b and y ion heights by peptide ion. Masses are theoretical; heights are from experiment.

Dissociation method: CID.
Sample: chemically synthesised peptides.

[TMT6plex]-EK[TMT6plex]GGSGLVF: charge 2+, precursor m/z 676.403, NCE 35
359.213 30 b1
415.760 20 b4^2
459.276 40 b5^2
487.787 270 b6^2
544.329 999 b7^2
593.863 909 b8^2
716.471 10 b2
974.567 20 b6
993.593 30 y8
1087.651 50 b7

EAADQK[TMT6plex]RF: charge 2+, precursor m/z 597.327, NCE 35
201.087 20 b2
272.124 20 b3
322.187 40 y2
387.151 40 b4
404.256 999 y4^2
461.769 140 y5^2
497.288 220 y6^2
515.210 440 b5
532.806 460 y7^2
679.445 40 y3
807.504 10 y4
872.468 20 b6
993.568 20 y6

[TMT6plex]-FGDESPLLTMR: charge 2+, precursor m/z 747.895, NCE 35
306.159 20 y2
377.239 100 b1
407.207 40 y3
434.260 60 b2
473.755 30 y8^2
520.291 20 y4
549.287 999 b3
559.779 10 y10^2
633.375 10 y5
678.330 240 b4
730.428 190 y6
765.362 140 b5
817.460 270 y7
946.503 889 y8
975.498 160 b7
1061.530 70 y9
1088.583 160 b8
1118.551 210 y10
1189.630 80 b9
1320.671 100 b10

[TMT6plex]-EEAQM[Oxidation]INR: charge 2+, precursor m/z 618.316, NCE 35
359.213 500 b1
488.255 999 b2
559.292 500 b3
687.351 749 b4
748.377 500 y6
834.386 500 b5
877.420 250 y7
947.471 250 b6
1061.513 250 b7

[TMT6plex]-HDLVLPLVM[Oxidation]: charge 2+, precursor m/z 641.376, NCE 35
265.122 80 y2
404.250 20 b5^2
452.776 90 b6^2
475.258 639 y4
482.256 10 b2
509.318 360 b7^2
558.853 280 b8^2
588.343 120 y5
595.340 20 b3
694.409 170 b4
807.493 999 b5
1017.629 150 b7
1116.698 130 b8